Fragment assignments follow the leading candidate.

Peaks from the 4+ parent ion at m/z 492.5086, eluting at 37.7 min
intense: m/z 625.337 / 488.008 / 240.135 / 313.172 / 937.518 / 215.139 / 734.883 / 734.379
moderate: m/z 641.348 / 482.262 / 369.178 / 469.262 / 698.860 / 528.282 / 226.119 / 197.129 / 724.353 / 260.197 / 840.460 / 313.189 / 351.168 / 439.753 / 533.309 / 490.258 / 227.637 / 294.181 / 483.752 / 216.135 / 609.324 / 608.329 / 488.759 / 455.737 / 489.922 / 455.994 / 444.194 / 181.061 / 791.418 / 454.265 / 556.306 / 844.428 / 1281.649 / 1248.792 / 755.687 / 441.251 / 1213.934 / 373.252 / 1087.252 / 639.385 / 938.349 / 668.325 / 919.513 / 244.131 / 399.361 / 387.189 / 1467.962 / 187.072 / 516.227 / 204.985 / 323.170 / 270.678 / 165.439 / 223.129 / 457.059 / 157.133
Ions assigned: 294.181 y2 | 441.251 y3 | 528.282 y4 | 625.337 y5 | 313.172 y5++ | 840.460 y7 | 937.518 y8 | 469.262 y8++ | 533.309 y9++ | 641.348 y11++ | 698.860 y12++ | 734.379 y13++ | 489.922 y13+++ | 387.189 b3 | 919.513 y8-H2O | 240.135 b2-H2O | 369.178 b3-H2O | 482.262 b4-H2O | 668.325 b6-H2O | 488.008 prec-H2O++++ | 187.072 int(AD) | 216.135 int(SK) | 244.131 int(DK) | 313.189 int(KPS) | 490.258 y13+++ iso1 | 734.883 y13++ iso1
Possible sequences:
1. EKEIADTDKPSKPSFFK	very strong, 99%
Mods: none
Elemental formula: C89H139N21O29
Calculated mass: 1966.0048 Da
Precursor mass error: +0.3 ppm
Measured neutral mass: 1966.005 Da
Order not fixed by the main ion series: E1-E3, T7-D8, S11-K12, F16-K17

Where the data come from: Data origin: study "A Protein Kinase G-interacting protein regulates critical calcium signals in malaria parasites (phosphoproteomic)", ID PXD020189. Sample species: Plasmodium berghei ANKA. Recorded for this sample: strain: ANKA. The protein sample was treated with trypsin for digestion. Run on Orbitrap Fusion Lumos.